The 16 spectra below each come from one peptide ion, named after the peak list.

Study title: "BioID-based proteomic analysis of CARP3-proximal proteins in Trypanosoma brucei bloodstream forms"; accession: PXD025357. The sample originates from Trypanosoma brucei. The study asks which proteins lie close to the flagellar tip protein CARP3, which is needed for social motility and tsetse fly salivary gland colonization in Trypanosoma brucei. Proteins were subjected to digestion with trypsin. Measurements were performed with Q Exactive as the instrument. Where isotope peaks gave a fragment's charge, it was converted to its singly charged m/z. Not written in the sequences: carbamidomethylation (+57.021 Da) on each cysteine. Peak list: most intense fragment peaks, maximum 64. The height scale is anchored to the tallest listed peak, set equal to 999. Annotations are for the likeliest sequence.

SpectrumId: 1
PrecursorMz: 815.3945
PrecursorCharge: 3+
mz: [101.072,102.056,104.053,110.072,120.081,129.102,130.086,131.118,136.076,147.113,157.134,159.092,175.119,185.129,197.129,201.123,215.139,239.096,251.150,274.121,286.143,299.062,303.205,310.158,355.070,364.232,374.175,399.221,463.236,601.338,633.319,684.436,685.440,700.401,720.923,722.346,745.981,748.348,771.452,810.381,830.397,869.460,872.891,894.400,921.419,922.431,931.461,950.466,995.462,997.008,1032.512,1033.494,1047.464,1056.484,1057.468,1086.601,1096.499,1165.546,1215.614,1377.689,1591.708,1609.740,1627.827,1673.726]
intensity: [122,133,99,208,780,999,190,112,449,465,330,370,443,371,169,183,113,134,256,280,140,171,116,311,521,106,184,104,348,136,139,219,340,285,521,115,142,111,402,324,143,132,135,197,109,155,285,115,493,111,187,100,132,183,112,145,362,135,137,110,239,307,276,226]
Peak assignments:
  129.102 y1-H2O
  120.081 immonium F
  995.462 y9
  147.113 y1
  771.452 b7
  1096.499 y10
  463.236 y4
  810.381 y7
  1609.740 y15-CH4SO
  700.401 b6
  1673.726 y15
  130.086 y1-NH3
  1032.512 y10-CH4SO
  374.175 int. ELM
  922.431 y17 2+
  601.338 b5
  872.891 y16 2+
  102.056 immonium E
  101.072 immonium Q
  303.205 y3
  921.419 y8-NH3
  104.053 immonium M
Peptide call: VKELMVAPEGM[Oxidation]FTGQSM[Oxidation]LCGVK
Confidence: 0.90
Mods: oxidation on M11 and oxidation on M17
Theoretical neutral mass: 2443.1619 Da
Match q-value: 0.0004

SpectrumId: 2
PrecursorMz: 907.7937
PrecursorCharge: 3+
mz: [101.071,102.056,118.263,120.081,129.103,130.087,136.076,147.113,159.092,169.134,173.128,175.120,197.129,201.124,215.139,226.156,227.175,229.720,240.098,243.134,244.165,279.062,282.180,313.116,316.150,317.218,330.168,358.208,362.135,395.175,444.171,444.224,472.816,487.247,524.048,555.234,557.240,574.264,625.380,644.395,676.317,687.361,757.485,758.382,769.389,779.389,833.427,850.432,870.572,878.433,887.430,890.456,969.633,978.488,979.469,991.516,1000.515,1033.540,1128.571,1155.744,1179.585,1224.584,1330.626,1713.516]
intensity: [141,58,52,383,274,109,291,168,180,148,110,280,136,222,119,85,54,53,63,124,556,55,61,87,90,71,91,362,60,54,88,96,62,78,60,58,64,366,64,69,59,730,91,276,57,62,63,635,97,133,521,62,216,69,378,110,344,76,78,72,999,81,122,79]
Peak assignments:
  1179.585 y10
  850.432 y7
  244.165 y2
  887.430 b8
  979.469 y8
  574.264 b5
  358.208 y3
  1000.515 b9
  136.076 immonium Y
  758.382 b7
  129.103 y1-H2O
  201.124 int. SL
  147.113 y1
  101.071 immonium Q
  243.134 int. EL
  1330.626 b12
  215.139 int. EL-CO
  173.128 int. SL-CO
  130.087 y1-NH3
  444.224 b8 2+
  330.168 int. SLE
  316.150 int. SDL
  226.156 y2-H2O
  487.247 y4
  1128.571 b10
  557.240 b5-NH3
  102.056 immonium E
Peptide call: KCDAVLAELQSDLVSLEYSLENPK
Confidence: 0.99
Mods: only the fixed ones
Theoretical neutral mass: 2720.3579 Da
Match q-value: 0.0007

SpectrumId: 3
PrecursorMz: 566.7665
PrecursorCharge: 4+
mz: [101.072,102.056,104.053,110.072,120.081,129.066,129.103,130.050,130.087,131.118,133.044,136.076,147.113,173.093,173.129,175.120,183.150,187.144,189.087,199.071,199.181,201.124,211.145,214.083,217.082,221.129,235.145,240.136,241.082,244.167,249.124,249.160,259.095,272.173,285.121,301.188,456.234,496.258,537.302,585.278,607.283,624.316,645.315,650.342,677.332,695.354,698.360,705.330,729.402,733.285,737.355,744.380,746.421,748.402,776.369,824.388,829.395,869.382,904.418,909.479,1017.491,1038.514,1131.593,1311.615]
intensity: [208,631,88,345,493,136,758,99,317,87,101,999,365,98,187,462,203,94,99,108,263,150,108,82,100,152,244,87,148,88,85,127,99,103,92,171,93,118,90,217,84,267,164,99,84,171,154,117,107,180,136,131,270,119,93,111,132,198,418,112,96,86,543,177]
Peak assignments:
  136.076 immonium Y
  129.103 y1-H2O
  102.056 immonium E
  120.081 immonium F
  147.113 y1
  130.087 y1-NH3
  746.421 y6
  624.316 b6
  1311.615 y11
  695.354 b7
  496.258 b4
  909.479 y7
  824.388 b8
  729.402 y6-NH3
  1038.514 y8
  677.332 b7-H2O
  607.283 b6-NH3
Peptide call: KGYFAGAEEGSEEYNSRLEK
Confidence: 0.90
Mods: none
Theoretical neutral mass: 2263.0393 Da
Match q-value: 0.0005

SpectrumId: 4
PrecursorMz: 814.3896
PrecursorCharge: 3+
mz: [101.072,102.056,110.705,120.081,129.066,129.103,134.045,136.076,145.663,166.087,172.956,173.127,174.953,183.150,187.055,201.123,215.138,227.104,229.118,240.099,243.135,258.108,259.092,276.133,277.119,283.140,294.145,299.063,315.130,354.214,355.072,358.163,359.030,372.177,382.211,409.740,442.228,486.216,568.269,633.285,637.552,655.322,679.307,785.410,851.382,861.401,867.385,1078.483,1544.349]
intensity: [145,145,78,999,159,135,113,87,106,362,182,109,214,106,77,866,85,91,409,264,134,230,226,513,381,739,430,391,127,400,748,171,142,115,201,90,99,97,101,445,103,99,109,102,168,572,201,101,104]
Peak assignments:
  120.081 immonium F
  201.123 a2
  283.140 int. PAN
  861.401 y8
  276.133 y2-H2O
  633.285 b5
  294.145 y2
  229.118 b2
  277.119 y2-NH3
  166.087 y1
  240.099 int. EQ-H2O
  258.108 int. EQ
  259.092 int. EE
  867.385 b7
  382.211 int. PANV
  358.163 b3
  102.056 immonium E
  101.072 immonium Q
  243.135 int. IE
  315.130 int. GEQ
  372.177 int. IEE
  1078.483 b9-H2O
  568.269 int. PANVGE
  486.216 b4
  136.076 immonium Y
  215.138 int. IE-CO
Peptide call: DIEQFYATQIEELPANVGEQF
Confidence: 0.90
Mods: none
Theoretical neutral mass: 2440.1434 Da
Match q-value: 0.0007

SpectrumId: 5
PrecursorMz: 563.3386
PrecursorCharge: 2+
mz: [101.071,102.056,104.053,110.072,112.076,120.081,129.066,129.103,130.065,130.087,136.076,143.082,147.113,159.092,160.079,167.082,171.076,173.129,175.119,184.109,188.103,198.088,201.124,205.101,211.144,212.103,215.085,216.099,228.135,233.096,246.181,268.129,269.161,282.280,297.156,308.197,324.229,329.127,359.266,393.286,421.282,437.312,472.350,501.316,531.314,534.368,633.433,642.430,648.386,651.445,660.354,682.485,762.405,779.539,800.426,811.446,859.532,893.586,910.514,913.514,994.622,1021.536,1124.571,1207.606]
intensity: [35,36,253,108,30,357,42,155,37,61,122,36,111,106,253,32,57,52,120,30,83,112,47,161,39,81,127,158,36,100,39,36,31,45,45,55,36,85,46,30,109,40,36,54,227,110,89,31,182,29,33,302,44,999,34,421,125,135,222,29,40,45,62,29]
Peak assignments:
  779.539 y7
  682.485 y6
  104.053 immonium M
  205.101 a2
  129.103 y1-H2O
  893.586 y8
  215.085 b2-H2O
  147.113 y1
  534.368 int. PPLIL
  421.282 int. PPLI
  233.096 b2
  633.433 int. PPLILV
  329.127 b3-H2O
  130.087 y1-NH3
  308.197 int. PPL
  359.266 y3
  437.312 int. PLIL
  994.622 y9
  246.181 y2
  324.229 int. PLI
  472.350 y4
Peptide call: MTNPPLILVK
Confidence: 0.99
Mods: none
Theoretical neutral mass: 1124.6628 Da
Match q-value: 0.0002

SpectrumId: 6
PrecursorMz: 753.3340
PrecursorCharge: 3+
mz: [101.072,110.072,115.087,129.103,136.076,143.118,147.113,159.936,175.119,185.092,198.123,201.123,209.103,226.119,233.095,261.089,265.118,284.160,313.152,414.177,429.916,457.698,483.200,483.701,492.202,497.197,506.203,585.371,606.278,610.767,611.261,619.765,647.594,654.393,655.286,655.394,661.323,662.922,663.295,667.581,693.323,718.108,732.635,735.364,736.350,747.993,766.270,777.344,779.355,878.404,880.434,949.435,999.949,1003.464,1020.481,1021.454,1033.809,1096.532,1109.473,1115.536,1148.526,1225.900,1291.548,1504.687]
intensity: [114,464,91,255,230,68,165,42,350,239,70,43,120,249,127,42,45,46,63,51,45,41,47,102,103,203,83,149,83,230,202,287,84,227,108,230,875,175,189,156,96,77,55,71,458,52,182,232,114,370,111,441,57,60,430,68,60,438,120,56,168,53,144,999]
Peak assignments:
  110.072 immonium H
  949.435 y9
  1020.481 y10
  878.404 y8
  175.119 y1
  619.765 b10 2+
  777.344 y7
  610.767 b10-H2O 2+
  497.197 b8-H2O 2+
  611.261 b10-NH3 2+
  663.295 y6
  1148.526 y11
  1291.548 b11-H2O
  233.095 a2
  101.072 immonium Q
  655.286 b11 2+
  606.278 y5
  506.203 b8 2+
  414.177 int. EHF
  261.089 b2
Peptide call: EMAEHFEHVQAATNGSENTR
Confidence: 0.99
Mods: none
Theoretical neutral mass: 2256.9818 Da
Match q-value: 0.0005

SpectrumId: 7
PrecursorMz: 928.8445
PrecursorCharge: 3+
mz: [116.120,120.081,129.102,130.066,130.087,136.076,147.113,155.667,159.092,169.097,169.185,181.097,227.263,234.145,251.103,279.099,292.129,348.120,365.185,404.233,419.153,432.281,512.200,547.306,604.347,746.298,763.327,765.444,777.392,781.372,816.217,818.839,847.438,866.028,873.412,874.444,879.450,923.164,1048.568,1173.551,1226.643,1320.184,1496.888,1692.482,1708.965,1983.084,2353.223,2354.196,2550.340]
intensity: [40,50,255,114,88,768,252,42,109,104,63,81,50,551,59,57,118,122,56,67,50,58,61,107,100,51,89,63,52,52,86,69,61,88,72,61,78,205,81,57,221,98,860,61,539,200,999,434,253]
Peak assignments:
  2353.223 b21
  1496.888 b13
  234.145 y2
  1708.965 b15
  129.102 y1-H2O
  147.113 y1
  1226.643 b22 2+
  923.164 precursor-NH3 3+
  547.306 y5
  169.097 int. AP
  130.087 y1-NH3
  1048.568 b18 2+
  432.281 y4
  1173.551 y11-H2O
  120.081 immonium F
Peptide call: RLSELLLRPVTFAPDCLNAADVVSK
Confidence: 0.90
Mods: only the fixed ones
Theoretical neutral mass: 2783.5004 Da
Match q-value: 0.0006

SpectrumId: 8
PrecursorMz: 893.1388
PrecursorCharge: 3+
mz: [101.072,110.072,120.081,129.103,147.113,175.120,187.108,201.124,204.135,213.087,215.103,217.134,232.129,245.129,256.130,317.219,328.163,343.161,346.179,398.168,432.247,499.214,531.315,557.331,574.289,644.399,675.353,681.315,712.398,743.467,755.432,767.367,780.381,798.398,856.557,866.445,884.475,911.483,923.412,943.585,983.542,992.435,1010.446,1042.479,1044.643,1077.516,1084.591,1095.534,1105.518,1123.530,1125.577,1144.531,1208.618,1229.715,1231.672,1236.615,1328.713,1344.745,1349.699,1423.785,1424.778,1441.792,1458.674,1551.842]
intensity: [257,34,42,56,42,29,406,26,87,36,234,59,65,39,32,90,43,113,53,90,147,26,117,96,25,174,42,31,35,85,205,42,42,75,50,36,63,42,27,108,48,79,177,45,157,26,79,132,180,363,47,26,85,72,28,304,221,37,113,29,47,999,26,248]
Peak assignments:
  1441.792 y13
  1123.530 b10
  1236.615 b11
  1328.713 y12
  755.432 y7
  1105.518 b10-H2O
  1010.446 b9
  1095.534 a10
  1349.699 b12
  557.331 y5
  1208.618 a11
  992.435 b9-H2O
  1084.591 y10
  884.475 y8
  217.134 int. PF-CO
  129.103 y1-H2O
  346.179 int. PFT
  983.542 y9
  1424.778 y13-NH3
  147.113 y1
  675.353 b12 2+
  120.081 immonium F
  245.129 int. PF
  712.398 y13-H2O 2+
  110.072 immonium H
  1423.785 y13-H2O
  923.412 b8
  201.124 y2-NH3
  574.289 int. PFTVE
Peptide call: SNLHNYHGSLLLPFTVEPTPLEAK
Confidence: 0.99
Mods: none
Theoretical neutral mass: 2676.3912 Da
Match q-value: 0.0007

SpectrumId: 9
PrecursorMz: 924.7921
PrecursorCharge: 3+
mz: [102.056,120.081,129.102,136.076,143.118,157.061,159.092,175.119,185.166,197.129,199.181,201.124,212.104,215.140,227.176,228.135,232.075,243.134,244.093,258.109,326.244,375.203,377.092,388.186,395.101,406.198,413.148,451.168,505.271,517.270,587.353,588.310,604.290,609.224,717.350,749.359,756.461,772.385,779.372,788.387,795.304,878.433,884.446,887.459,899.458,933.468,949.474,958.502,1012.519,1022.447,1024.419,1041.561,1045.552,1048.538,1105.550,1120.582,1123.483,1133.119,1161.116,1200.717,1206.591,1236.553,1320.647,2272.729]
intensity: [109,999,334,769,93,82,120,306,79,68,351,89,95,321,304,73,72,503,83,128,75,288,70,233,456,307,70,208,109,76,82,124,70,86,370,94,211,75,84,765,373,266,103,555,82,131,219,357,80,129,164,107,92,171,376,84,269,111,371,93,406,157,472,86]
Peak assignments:
  120.081 immonium F
  788.387 y7
  887.459 y8
  1320.647 y13
  1206.591 b10
  1105.550 y10
  717.350 y6
  958.502 y9
  175.119 y1
  949.474 b8
  588.310 y5
  102.056 immonium E
  517.270 y4
Peptide call: KMTVNDFIQEFVGGTFAVAEAENVR
Confidence: 0.90
Mods: none
Theoretical neutral mass: 2771.3589 Da
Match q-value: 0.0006

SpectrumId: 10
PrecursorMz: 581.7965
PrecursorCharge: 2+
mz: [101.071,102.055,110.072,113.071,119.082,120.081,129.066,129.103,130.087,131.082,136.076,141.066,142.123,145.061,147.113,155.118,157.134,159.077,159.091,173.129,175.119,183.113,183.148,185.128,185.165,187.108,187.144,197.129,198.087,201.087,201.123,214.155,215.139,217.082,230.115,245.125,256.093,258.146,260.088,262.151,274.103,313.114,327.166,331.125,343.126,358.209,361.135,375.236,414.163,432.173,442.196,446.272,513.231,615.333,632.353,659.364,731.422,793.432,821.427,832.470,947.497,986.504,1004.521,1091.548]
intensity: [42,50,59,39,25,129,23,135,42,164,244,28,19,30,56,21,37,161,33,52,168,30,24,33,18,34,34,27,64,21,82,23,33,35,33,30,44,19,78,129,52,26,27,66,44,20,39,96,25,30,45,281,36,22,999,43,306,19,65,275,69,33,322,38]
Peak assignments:
  632.353 y5
  1004.521 y9
  731.422 y6
  446.272 y4
  832.470 y7
  175.119 y1
  131.082 a2
  159.077 b2
  262.151 y2
  375.236 y3
  201.123 int. TV
  260.088 int. SGD
  947.497 y8
  331.125 b4
  198.087 b3-H2O
  274.103 int. GDT
  173.129 int. TV-CO
  256.093 int. GDT-H2O
  361.135 int. SGDT
  1091.548 y10
  157.134 int. AL-CO
  513.231 b6-H2O
  217.082 int. DT
  986.504 y9-H2O
  159.091 immonium W
  185.128 int. AL
  183.113 int. TV-H2O
  245.125 y2-NH3
  432.173 b5
  145.061 int. SG
  141.066 b2-H2O
  313.114 b4-H2O
  414.163 b5-H2O
  358.209 y3-NH3
Peptide call: ASGDTVWALSR
Confidence: 0.99
Mods: none
Theoretical neutral mass: 1161.5778 Da
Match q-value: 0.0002

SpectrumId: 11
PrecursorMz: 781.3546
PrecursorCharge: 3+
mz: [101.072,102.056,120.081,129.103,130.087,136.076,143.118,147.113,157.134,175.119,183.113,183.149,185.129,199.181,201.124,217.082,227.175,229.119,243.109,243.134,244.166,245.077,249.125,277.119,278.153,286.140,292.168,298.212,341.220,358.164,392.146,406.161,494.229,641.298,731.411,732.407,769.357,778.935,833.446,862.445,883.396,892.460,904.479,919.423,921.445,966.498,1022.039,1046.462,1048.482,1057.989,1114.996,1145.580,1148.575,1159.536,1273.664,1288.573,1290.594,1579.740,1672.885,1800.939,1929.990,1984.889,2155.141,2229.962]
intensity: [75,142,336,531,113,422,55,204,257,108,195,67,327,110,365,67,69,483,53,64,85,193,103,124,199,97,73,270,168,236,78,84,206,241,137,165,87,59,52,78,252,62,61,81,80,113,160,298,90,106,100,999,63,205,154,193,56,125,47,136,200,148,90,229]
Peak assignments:
  129.103 y1-H2O
  229.119 b2
  136.076 immonium Y
  201.124 a2
  120.081 immonium F
  1046.462 y8
  883.396 y7
  641.298 y5
  358.164 b3
  494.229 y4
  1159.536 y9
  147.113 y1
  278.153 y2
  1288.573 y10
  245.077 int. DE
  1984.889 y15
  102.056 immonium E
  1579.740 y12
  277.119 int. EF
  130.087 y1-NH3
  249.125 int. EF-CO
  1114.996 y17 2+
  1048.482 y16-H2O 2+
  769.357 y6
  406.161 int. EFE
  919.423 y14 2+
  392.146 int. DEF
  101.072 immonium Q
  292.168 int. YK
  217.082 int. SE
  243.134 int. EL
  243.109 int. NQ
Peptide call: LDEFEEYKELYNQFSEMK
Confidence: 0.99
Mods: none
Theoretical neutral mass: 2341.0460 Da
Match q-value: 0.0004

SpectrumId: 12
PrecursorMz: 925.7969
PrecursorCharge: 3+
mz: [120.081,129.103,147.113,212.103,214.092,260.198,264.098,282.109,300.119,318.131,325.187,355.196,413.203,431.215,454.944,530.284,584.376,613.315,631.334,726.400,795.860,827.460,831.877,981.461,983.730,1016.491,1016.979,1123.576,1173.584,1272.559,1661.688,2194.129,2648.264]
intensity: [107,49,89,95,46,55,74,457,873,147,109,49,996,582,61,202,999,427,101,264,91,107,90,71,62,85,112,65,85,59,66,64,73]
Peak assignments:
  584.376 y5
  413.203 b4-H2O
  300.119 b3-H2O
  431.215 b4
  613.315 b6-H2O
  726.400 b7-H2O
  530.284 b5
  318.131 b3
  325.187 int. PNL
  827.460 y8
  631.334 b6
  212.103 int. PN
  795.860 y14 2+
  147.113 y1
  1016.491 y19 2+
  1123.576 y21 2+
  260.198 y2
  129.103 y1-H2O
Peptide call: [Acetyl]-STSLVTLASVLASDCTHYAGDPNLLK
Confidence: 0.90
Mods: acetylation on the N-terminus
Theoretical neutral mass: 2774.3797 Da
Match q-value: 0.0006

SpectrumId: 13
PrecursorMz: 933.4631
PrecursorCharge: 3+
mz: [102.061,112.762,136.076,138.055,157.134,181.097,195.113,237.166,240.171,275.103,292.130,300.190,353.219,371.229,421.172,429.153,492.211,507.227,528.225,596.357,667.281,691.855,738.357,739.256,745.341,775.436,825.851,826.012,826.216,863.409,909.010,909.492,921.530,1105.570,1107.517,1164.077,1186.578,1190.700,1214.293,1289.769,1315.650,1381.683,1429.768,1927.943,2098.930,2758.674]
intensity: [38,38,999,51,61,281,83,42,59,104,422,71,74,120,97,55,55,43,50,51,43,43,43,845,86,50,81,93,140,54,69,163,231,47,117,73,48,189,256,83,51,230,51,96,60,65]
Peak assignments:
  136.076 immonium Y
  292.130 b2
  921.530 y8
  1190.700 y11
  275.103 b2-NH3
  421.172 b3
  1289.769 y12
  909.010 y17 2+
  492.211 b4
  429.153 int. PCGN
  528.225 int. PCGNV
Peptide call: YQEAVEDM[Oxidation]PCGNVVGLVGVDKYIVK
Confidence: 0.90
Mods: oxidation on M8
Theoretical neutral mass: 2797.3667 Da
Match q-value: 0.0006

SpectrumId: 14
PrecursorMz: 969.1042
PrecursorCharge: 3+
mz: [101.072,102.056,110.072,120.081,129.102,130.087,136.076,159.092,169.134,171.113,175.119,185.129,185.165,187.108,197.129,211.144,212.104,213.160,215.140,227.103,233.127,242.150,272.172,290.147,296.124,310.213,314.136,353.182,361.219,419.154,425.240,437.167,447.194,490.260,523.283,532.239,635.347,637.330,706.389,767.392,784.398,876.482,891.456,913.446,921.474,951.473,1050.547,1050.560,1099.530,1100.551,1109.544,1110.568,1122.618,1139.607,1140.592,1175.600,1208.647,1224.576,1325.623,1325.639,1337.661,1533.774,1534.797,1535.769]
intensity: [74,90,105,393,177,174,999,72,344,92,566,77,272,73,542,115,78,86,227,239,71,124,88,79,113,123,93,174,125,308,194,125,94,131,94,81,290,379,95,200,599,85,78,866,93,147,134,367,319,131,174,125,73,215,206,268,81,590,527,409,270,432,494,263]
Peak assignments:
  136.076 immonium Y
  913.446 y7
  784.398 y6
  175.119 y1
  1325.639 y11
  120.081 immonium F
  637.330 y5
  1099.530 y9
  419.154 b4-H2O
  490.260 y4
  361.219 y3
  437.167 b4
  296.124 int. SPE-H2O
  447.194 int. LSMD
  314.136 int. SPE
  102.056 immonium E
  532.239 b5-H2O
Peptide call: DGYTIDDGPLLSMDSPESVEFFESVR
Confidence: 0.90
Mods: none
Theoretical neutral mass: 2904.3011 Da
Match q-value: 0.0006

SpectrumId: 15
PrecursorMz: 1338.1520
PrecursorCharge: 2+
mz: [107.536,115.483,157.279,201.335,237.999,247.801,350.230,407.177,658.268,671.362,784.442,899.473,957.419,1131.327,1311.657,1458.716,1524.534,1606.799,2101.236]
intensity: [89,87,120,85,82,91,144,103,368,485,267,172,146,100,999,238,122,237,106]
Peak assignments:
  1311.657 y12
  671.362 y6
  658.268 b6
  784.442 y7
  1458.716 y13
  899.473 y8
  957.419 b9
Peptide call: LGEDQDIDAIFFPISDDLPGGVWR
Confidence: 0.90
Mods: none
Theoretical neutral mass: 2674.2915 Da
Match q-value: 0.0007

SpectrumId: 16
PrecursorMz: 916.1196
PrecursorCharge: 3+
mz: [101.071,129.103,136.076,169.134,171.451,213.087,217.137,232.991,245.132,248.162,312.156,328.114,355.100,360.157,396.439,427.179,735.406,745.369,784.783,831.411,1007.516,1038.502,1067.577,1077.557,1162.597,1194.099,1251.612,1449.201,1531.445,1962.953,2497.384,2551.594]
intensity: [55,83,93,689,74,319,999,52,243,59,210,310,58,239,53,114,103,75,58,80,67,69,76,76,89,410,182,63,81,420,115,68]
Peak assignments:
  217.137 a2
  1962.953 y17
  1194.099 y21 2+
  213.087 int. DP
  328.114 int. DPD
  245.132 b2
  360.157 b3
  312.156 int. PDV
  1251.612 y22 2+
  427.179 int. DPDV
  735.406 y6
  136.076 immonium Y
  129.103 y1-H2O
  831.411 y14 2+
  1077.557 y9
  248.162 y2
  101.071 immonium Q
Peptide call: IMDPDVISVDHYNVAQDVVQM[Oxidation]LTK
Confidence: 0.90
Mods: oxidation on M21
Theoretical neutral mass: 2745.3354 Da
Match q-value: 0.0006